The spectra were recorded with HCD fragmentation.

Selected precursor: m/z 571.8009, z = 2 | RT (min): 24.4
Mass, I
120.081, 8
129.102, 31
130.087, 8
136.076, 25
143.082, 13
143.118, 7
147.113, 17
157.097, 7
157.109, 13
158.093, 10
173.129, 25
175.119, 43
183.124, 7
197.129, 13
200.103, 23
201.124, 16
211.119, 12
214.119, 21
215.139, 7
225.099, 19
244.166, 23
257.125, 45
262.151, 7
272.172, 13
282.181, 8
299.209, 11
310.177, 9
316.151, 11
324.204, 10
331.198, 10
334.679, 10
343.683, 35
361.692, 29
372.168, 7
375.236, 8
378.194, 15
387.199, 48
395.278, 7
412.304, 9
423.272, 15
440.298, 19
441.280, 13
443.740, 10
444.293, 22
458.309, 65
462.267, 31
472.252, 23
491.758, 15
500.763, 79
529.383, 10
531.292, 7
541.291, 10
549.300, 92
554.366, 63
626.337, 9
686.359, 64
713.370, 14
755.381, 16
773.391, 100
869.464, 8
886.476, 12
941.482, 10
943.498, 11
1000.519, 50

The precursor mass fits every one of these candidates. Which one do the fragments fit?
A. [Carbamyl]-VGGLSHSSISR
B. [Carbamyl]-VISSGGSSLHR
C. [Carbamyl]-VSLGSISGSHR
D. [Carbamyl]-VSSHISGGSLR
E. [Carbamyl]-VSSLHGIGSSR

Choose A, [Carbamyl]-VGGLSHSSISR.

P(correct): 0.99
Ion assignments:
mz,ion
143.082,b(1)
157.109,y(1)-18
158.093,y(1)-17
173.129,int(LS-28)
175.119,y(1)
200.103,b(2)
201.124,int(LS)
225.099,int(SH)
257.125,b(3)
262.151,y(2)
334.679,y(6)-18(2+)
343.683,y(6)(2+)
375.236,y(3)
378.194,y(7)-18(2+)
387.199,y(7)(2+)
443.740,y(8)(2+)
462.267,y(4)
472.252,y(9)(2+)
491.758,y(10)-18(2+)
500.763,y(10)(2+)
531.292,y(5)-18
549.300,y(5)
686.359,y(6)
755.381,y(7)-18
773.391,y(7)
886.476,y(8)
943.498,y(9)
1000.519,y(10)